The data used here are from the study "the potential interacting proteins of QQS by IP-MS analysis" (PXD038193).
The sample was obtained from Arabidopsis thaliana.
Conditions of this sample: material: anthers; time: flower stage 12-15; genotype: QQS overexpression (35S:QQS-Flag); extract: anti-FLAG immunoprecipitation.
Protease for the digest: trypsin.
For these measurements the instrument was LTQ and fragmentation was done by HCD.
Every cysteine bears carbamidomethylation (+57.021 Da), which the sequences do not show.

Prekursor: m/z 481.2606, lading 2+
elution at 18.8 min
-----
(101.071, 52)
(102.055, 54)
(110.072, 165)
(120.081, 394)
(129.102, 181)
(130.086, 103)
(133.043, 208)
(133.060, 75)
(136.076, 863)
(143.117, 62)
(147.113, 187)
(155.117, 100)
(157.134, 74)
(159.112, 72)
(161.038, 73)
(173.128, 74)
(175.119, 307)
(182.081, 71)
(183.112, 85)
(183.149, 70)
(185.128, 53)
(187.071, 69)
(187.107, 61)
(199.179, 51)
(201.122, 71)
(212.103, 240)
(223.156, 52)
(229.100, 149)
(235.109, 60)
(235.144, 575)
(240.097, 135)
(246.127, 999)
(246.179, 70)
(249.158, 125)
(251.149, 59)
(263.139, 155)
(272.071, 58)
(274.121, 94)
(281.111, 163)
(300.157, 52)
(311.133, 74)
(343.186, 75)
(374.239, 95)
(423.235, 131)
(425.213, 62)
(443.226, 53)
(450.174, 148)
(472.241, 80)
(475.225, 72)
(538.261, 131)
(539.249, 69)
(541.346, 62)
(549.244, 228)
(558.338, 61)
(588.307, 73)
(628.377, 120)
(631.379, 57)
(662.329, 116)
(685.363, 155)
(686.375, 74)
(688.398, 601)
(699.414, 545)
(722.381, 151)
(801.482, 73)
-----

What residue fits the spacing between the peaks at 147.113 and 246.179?
The observed gap, 99.066, agrees with the residue mass of valine (V), 99.068.

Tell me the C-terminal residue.
K = lysine.

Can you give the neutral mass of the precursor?
That works out to 960.507 Da: (m/z − 1.00728) × 2.

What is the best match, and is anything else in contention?
CLGGSLGAVK - confident, 98%

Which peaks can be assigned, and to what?
y1-H2O (129.102) | y1-NH3 (130.086) | a1 (133.043) | y1 (147.113) | a2 (246.127) | y2 (246.179) | b2 (274.121) | y4 (374.239) | y7 (631.379) | y8 (688.398) | y9 (801.482)

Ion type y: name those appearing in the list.
y1, y2, y4, y7, y8 and y9.